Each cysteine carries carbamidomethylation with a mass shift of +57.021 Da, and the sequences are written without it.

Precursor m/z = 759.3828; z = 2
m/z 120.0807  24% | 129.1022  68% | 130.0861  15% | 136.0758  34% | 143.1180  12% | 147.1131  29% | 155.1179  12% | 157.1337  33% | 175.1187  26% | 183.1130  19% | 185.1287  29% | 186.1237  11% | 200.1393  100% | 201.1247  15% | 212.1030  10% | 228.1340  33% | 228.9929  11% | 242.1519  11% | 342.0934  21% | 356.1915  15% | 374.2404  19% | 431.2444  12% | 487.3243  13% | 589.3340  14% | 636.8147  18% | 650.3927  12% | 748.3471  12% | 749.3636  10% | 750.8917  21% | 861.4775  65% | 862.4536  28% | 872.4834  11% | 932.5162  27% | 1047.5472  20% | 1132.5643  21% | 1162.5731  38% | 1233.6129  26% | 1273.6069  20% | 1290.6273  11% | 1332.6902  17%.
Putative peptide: NLQDDAPNYLNLK [99%]
Calculated mass: 1516.7522 Da
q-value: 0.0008
Measured neutral mass: 1516.751 Da
Peak annotations: {"129.1022": "y(1)-H2O", "130.0861": "y(1)-NH3", "136.0758": "Y immonium", "147.1131": "y(1)", "200.1393": "a(2)", "212.1030": "internal-PN", "228.1340": "b(2)", "242.1519": "internal-LQ", "356.1915": "b(3)", "374.2404": "y(3)", "431.2444": "y(7)^2+", "487.3243": "y(4)", "636.8147": "y(11)-H2O^2+", "650.3927": "y(5)", "861.4775": "y(7)", "932.5162": "y(8)", "1047.5472": "y(9)", "1162.5731": "y(10)", "1273.6069": "y(11)-NH3", "1290.6273": "y(11)"}

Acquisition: Sample details: organism: Metallosphaera javensis and Candidatus Micrarchaeota ARM-1; material: whole cells; treatment: co-culture with symbiont ARM-1. The protease used was trypsin. Mass spectrometer: Orbitrap Exploris 480. Fragmentation method: HCD.